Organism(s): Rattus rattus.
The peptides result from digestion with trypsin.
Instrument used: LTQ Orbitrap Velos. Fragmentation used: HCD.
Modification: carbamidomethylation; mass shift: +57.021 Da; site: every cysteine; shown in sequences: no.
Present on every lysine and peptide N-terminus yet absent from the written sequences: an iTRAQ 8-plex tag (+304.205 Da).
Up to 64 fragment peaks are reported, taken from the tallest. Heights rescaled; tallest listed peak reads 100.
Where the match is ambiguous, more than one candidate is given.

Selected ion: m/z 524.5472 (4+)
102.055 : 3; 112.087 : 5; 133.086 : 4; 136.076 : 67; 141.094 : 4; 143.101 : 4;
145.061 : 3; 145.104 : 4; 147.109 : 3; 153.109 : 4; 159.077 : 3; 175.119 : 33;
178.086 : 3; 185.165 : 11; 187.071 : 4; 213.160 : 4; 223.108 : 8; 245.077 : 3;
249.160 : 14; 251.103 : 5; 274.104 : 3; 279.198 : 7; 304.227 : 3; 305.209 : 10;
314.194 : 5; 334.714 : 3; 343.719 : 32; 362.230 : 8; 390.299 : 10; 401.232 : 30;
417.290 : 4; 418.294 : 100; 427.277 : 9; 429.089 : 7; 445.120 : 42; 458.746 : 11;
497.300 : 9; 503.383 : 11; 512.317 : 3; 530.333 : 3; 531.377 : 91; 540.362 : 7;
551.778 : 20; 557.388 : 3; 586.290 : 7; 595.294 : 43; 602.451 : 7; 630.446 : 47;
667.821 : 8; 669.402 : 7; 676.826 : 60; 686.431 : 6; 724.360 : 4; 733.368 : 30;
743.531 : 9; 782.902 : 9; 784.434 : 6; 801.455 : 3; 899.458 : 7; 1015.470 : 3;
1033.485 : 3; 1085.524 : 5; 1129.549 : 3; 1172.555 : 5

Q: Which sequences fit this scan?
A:
1. LLVLYSGEDDELLRR: 99%

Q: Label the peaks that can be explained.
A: 102.055 [imm. E], 112.087 [imm. R-NH3], 136.076 [imm. Y], 145.061 [internal SG], 159.077 [internal GE-CO], 175.119 [y1], 185.165 [internal LV-CO], 187.071 [internal GE], 213.160 [internal LV], 223.108 [internal YS-CO], 245.077 [internal ED], 251.103 [internal YS], 274.104 [internal SGE], 279.198 [y4²⁺], 305.209 [tag ion], 314.194 [y2-NH3], 334.714 [y5-H2O²⁺], 343.719 [y5²⁺], 390.299 [a1], 401.232 [y6²⁺], 418.294 [b1], 427.277 [y3-NH3], 458.746 [y7²⁺], 503.383 [a2], 512.317 [internal ELLR], 531.377 [b2], 540.362 [y4-NH3], 551.778 [y9²⁺], 557.388 [y4], 586.290 [y10-H2O²⁺], 595.294 [y10²⁺], 602.451 [a3], 630.446 [b3], 667.821 [y11-H2O²⁺], 669.402 [y5-NH3], 676.826 [y11²⁺], 686.431 [y5], 724.360 [y12-H2O²⁺], 733.368 [y12²⁺], 743.531 [b4], 782.902 [y13²⁺], 784.434 [y6-NH3], 801.455 [y6], 899.458 [y7-NH3], 1085.524 [y9-NH3], 1172.555 [y10-NH3]